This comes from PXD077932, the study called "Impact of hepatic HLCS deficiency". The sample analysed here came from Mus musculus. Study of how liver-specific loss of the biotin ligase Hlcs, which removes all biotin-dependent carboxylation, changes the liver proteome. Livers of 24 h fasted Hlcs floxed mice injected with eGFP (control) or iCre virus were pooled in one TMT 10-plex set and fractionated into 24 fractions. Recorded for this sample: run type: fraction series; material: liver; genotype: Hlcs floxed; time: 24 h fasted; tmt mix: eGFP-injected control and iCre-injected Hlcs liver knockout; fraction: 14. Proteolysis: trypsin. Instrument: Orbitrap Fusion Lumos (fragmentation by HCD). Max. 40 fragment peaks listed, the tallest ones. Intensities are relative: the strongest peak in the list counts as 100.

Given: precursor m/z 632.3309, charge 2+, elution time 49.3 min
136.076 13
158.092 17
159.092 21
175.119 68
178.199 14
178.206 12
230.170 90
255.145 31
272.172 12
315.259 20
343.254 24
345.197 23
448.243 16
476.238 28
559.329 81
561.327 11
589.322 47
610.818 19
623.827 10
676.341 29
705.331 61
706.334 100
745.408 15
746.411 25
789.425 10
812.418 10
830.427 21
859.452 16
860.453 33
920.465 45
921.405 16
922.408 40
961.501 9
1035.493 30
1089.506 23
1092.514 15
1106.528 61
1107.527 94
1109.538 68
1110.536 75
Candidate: [TMT6plex]-ITDWNTER
Posterior probability: 99%
Modified residues: a TMT 6/10/11-plex tag on the N-terminus
Formula: C52[13C]4H87N14[15N]O18
Mass error: +1.1 ppm
Matched intensity: 32%
Bond coverage: 5 of 7
From protein: Cytochrome P450 7B1 (Cyp7b1, Q60991)
Residues: 170-177
Taxon: Mus musculus
Precursor neutral mass: 1262.647 Da
Order not fixed by the main ion series: T2-D3, T6-E7
Matched peaks: y1 +R at 175.119, y5 at 705.331, y7 +TD at 921.405, b1 +[TMT6plex]-I at 343.254, b3 +TD at 559.329, b4 +W at 745.408, b5 +N at 859.452, y1-NH3 at 158.092, a1 at 315.259, Imm-W at 159.092, cleaved tag at 230.170